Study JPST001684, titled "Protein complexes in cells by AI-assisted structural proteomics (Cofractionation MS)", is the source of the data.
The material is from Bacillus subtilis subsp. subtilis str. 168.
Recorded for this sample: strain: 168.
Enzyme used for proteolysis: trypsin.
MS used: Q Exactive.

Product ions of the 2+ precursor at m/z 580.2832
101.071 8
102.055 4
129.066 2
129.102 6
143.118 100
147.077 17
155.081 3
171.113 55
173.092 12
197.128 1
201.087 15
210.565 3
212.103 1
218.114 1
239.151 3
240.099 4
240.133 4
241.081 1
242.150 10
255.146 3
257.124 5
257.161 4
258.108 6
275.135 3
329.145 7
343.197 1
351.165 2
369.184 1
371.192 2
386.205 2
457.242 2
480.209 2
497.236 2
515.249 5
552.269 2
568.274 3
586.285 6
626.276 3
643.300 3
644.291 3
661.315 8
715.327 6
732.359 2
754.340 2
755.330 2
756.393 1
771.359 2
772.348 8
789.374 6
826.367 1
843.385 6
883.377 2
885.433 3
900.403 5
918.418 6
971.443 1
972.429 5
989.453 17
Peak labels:
  101.07 imm(Q)
  102.06 imm(E)
  129.07 y_2-H2O
  143.12 a_2
  147.08 y_2
  171.11 b_2
  173.09 internal-AE-CO
  201.09 internal-AE
  242.15 b_3
  257.12 y_3-H2O
  257.16 internal-QK
  258.11 y_3-NH3
  275.14 y_3
  329.15 internal-AEQ
  343.20 a_4
  371.19 b_4
  386.21 internal-EQK
  457.24 internal-AEQK
  515.25 internal-EQKE
  643.30 y_6-H2O
  644.29 y_6-NH3
  661.32 y_6
  756.39 b_7
  771.36 y_7-H2O
  772.35 y_7-NH3
  789.37 y_7
  885.43 b_8
  900.40 y_8-H2O
  918.42 y_8
  971.44 y_9-H2O
  972.43 y_9-NH3
  989.45 y_9
Best hit: AVAEQKEEQGA [0.99]
Modified residues: none
Molecular formula: C47H78N14O20
Theoretical neutral mass: 1158.5517 Da
Precursor error: +0.1 ppm
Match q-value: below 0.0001
Organism: Bacillus subtilis
Neutral mass: 1158.552 Da